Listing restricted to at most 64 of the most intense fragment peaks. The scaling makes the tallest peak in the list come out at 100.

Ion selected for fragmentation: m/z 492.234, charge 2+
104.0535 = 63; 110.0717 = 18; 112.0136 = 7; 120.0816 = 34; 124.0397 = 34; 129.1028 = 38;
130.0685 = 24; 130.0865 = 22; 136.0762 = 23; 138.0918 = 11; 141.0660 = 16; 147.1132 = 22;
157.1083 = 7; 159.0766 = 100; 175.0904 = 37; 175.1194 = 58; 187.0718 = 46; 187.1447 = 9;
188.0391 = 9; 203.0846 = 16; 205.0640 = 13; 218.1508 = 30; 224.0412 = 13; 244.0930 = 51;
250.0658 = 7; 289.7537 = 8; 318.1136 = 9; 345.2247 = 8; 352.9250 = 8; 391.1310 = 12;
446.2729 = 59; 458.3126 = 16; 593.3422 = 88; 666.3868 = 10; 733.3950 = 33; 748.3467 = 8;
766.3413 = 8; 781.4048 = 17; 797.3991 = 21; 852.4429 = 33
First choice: DAGM(ox)FGTLR
Reliability: 99%
Modifications: oxidation on M4
Formula: C41H66N12O14S
Calculated monoisotopic mass: 982.4542 Da
Matched intensity: 53%
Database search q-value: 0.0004
Residues whose order the peaks leave open: D1-A2, G6-L8
Ion assignments: imm(M) (104.0535), imm(F) (120.0816), y1-H2O (157.1083), a2 (159.0766), y1 (175.1194), b2 (187.0718), internal GM(ox) (205.0640), b3 (244.0930), b4 (391.1310), y4 (446.2729), y5 (593.3422), y7 (797.3991)

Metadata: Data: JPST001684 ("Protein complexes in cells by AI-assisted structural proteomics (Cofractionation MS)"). The sample material stems from Bacillus subtilis subsp. subtilis str. 168. The sample: strain: 168. Protein cleavage by trypsin. Run on Q Exactive.